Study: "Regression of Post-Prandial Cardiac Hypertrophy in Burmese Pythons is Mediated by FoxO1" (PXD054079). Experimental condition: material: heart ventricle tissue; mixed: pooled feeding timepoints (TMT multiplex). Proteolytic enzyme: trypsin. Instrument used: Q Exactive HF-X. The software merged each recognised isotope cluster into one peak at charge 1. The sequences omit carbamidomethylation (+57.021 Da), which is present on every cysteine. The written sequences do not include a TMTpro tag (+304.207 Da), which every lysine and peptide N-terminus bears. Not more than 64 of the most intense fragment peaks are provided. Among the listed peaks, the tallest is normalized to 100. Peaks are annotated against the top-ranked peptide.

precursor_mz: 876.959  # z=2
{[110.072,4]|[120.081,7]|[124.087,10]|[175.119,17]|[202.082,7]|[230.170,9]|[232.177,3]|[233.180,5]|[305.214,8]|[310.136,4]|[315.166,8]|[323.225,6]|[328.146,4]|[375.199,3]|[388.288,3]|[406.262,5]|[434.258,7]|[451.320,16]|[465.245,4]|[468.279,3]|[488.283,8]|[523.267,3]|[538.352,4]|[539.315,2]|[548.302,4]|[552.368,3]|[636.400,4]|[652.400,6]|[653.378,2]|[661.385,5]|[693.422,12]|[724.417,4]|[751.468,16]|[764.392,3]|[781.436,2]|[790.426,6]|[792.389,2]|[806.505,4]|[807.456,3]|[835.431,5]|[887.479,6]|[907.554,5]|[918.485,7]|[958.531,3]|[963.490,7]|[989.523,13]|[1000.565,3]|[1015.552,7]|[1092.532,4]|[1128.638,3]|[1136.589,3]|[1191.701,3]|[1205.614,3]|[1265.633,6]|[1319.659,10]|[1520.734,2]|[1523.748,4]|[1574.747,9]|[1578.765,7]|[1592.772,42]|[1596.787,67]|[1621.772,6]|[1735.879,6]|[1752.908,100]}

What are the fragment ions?
120.08 = imm(F) | 175.12 = y_1+ | 305.21 = intact tag | 375.20 = y_3+ | 406.26 = a_1+ | 434.26 = b_1+ | 488.28 = y_4+ | 548.30 = b_2+ | 661.39 = b_3+ | 764.39 = y_6+ | 790.43 = b_4+ | 835.43 = y_7+ | 918.49 = b_5+ | 963.49 = y_8+ | 989.52 = b_6+ | 1092.53 = y_9+ | 1136.59 = b_7+ | 1205.61 = y_10+ | 1265.63 = b_8+ | 1319.66 = y_11+ | 1752.91 = prec+

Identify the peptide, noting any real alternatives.
1. ENLEQAFEIAER (prob. 99%)

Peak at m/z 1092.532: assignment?
That's y_9+ at m/z 1092.532, in other words the last 9 residues (EQAFEIAER), charge 1+.

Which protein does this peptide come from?
Microtubule-actin cross-linking factor 1 isoform X1 (MACF1, A0A9F2QZF6), residues 123 to 134.

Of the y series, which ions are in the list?
y1, y3, y4, y6, y7, y8, y9, y10 and y11.